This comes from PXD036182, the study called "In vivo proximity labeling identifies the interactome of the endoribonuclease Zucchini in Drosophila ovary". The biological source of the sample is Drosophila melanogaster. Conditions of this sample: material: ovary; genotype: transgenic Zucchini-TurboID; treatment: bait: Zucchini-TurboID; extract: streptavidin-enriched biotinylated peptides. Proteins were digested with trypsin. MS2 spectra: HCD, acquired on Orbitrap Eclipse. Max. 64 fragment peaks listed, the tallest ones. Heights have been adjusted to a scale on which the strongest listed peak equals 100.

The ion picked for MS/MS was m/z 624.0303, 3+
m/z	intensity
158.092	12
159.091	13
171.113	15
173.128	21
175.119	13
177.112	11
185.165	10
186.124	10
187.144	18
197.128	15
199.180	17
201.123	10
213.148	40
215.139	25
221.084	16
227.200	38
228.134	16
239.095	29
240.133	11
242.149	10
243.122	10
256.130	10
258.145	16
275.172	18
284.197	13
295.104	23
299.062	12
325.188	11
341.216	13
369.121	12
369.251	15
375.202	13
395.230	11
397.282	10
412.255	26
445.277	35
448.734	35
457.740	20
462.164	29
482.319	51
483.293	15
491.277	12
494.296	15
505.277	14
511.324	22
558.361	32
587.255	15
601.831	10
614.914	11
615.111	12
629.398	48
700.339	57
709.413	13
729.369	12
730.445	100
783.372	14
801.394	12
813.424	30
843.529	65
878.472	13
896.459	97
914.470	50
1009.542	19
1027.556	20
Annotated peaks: 730.445 y7 | 896.459 b9-H2O | 843.529 y8 | 700.339 b7 | 914.470 b9 | 629.398 y6 | 445.277 y4 | 448.734 b9-H2O++ | 558.361 y5 | 813.424 b8 | 412.255 internal-LGIQ | 215.139 internal-LT | 457.740 b9++ | 1027.556 b10 | 1009.542 b10-H2O | 275.172 y2 | 187.144 internal-LT-CO | 258.145 y2-NH3 | 587.255 b6 | 171.113 internal-GL | 197.128 internal-LT-H2O | 505.277 b10-H2O++ | 284.197 internal-GLL | 242.149 internal-IQ
Top candidate: FGHSTGLLTLLTALGIQK
Reliability: confident
Modifications: none; Chemical formula: C86H144N22O24; Theoretical neutral mass: 1869.0724 Da; Bonds covered: 10 of 17; Species: Drosophila melanogaster; Precursor neutral mass: 1869.069 Da; Peptide ends: one end was not made by the enzyme